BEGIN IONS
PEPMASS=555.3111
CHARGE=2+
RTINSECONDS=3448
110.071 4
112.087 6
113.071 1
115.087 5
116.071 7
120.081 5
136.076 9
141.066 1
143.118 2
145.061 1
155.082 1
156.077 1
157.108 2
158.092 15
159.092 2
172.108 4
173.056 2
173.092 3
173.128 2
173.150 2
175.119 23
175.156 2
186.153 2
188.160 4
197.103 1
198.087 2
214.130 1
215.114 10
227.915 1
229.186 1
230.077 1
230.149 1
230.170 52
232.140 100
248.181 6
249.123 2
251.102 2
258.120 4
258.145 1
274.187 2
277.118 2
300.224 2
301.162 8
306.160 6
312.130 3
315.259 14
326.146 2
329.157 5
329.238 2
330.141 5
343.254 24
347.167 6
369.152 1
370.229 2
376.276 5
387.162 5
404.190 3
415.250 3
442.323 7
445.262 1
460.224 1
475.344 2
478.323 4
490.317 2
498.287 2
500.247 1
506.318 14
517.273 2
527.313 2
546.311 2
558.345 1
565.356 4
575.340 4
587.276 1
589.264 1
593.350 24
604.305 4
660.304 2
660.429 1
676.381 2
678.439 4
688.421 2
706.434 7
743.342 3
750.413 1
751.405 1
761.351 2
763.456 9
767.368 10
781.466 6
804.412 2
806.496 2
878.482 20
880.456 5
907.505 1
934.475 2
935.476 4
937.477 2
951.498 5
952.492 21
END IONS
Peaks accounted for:
232.140: y2
230.170: whole tag
593.350: b3
343.254: b1
175.119: y1
878.482: b6
158.092: y1-NH3
315.259: a1
506.318: b2
767.368: y7
215.114: y2-NH3
763.456: b5
136.076: immonium Y
706.434: b4
112.087: immonium R-NH3
347.167: y3
329.157: y3-H2O
387.162: y4-NH3
330.141: y3-NH3
678.439: a4
478.323: a2
604.305: y6
565.356: a3
575.340: b3-H2O
404.190: y4
517.273: y5
157.108: y1-H2O
173.056: internal-GN(deam)
251.102: internal-YS
688.421: b4-H2O
546.311: parent-H2O++
145.061: internal-GN(deam)-CO
258.145: internal-SLG
230.077: internal-GN(deam)G
587.276: y6-NH3
214.130: y2-H2O
500.247: y5-NH3
Peptide call: (tmt)-LYSLGN(deam)GR
Probability correct: 99%
Modified residues: a TMT 6/10/11-plex tag on the N-terminus and deamidation on N6
Elemental formula: C46[13C]4H81N12[15N]O15
Backbone bonds with an ion: 7 of 7

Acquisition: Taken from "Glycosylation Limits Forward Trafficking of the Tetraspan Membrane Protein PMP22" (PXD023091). Sampled organism(s): Homo sapiens. The study asks how N-glycosylation and ER quality control factors limit plasma membrane trafficking of PMP22 and its Charcot-Marie-Tooth disease variants. Myc-tagged wild type, glycosylation-deficient N41Q and unstable L16P PMP22 were expressed in HEK293 cells and co-immunoprecipitated with anti-myc beads; interacting proteins were quantified by TMT 6-plex against mock (untagged) controls. Sample conditions: strain: HEK293; material: cell lysate; treatment: anti-myc co-immunoprecipitation (PMP22 bait); extract: anti-myc immunoprecipitate; method: TMT 6-plex, MudPIT LC-MS/MS. Enzyme used for proteolysis: trypsin. Ions fragmented via HCD.